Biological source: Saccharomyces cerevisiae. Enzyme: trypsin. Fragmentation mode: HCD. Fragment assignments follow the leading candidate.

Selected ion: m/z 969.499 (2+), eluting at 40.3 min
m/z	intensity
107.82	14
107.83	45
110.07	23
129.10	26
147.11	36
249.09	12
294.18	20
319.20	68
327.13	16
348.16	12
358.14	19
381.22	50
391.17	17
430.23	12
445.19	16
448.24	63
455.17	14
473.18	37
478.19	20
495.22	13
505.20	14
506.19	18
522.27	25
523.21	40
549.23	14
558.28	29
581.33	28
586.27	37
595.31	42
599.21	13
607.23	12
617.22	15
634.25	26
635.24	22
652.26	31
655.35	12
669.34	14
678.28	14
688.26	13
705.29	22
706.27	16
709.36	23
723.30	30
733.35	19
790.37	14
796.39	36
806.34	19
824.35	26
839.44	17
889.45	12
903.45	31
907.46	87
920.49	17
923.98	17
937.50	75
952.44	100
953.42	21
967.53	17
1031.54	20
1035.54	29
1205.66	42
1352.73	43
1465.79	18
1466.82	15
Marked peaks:
* 147.11 = y1 +K
* 294.18 = y2 +F
* 381.22 = y3 +S
* 581.33 = y5 +TV
* 907.46 = y8 +PND
* 1205.66 = y11 +GLK
* 1352.73 = y12 +F
* 249.09 = b2 +M[Oxidation]T
* 473.18 = b4 +SH
* 586.27 = b5 +L
* 903.45 = b8 +FGL
* 1031.54 = b9 +K
* 129.10 = y1-H2O
* 889.45 = y8-H2O
* 455.17 = b4-H2O
* 522.27 = b5-CH4SO
* 669.34 = b6-CH4SO
* 839.44 = b8-CH4SO
* 445.19 = a4
* 558.28 = a5
* 937.50 = precursor-CH4SO 2+
* 327.13 = int(PND)
* 110.07 = imm. H
Peptide: M[Oxidation]TSHLFGLKPNDTVSFK - 0.99
Theoretical neutral mass: 1936.9717 Da
Precursor neutral mass: 1936.983 Da